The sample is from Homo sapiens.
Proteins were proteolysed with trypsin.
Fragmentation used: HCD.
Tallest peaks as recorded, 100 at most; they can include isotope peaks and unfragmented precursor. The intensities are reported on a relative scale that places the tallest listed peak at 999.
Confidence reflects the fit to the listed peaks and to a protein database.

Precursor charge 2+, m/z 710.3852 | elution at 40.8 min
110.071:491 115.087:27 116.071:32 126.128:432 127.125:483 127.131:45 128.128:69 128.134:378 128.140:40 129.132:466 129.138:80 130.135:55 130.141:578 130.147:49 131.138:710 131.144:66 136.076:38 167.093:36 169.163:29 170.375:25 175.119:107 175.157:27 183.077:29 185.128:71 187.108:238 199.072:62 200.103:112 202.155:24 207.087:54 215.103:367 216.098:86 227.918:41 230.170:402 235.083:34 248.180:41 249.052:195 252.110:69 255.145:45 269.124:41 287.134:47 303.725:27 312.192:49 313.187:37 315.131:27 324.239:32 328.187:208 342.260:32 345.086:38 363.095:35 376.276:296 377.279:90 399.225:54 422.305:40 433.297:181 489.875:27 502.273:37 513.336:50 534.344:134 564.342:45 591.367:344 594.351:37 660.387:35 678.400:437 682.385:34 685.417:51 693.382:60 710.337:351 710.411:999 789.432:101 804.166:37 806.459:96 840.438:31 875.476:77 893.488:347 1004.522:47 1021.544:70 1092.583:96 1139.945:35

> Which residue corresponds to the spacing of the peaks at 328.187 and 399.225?
With a residue mass of 71.037, alanine (A) matches the gap of 71.038.

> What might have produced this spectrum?
DVIAQSQSGTGK(+229.16)
Assignment confidence: 99%
Other contenders: none

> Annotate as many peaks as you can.
126.128	reporter ion
127.125	reporter ion
127.131	reporter ion
128.128	reporter ion
128.134	reporter ion
128.140	reporter ion
129.132	reporter ion
129.138	reporter ion
130.135	reporter ion
130.141	reporter ion
130.147	reporter ion
131.138	reporter ion
131.144	reporter ion
185.128	internal-IA
187.108	a2
200.103	internal-AQ
215.103	b2
216.098	internal-QS
230.170	whole tag
269.124	internal-AQS-18
287.134	internal-AQS
313.187	internal-IAQ
328.187	b3
376.276	y1
377.279	y1 iso1
399.225	b4
433.297	y2
502.273	y8-18^2
534.344	y3
591.367	y4
660.387	y5-18
678.400	y5
789.432	y6-17
806.459	y6
875.476	y7-18
893.488	y7
1004.522	y8-17
1021.544	y8
1092.583	y9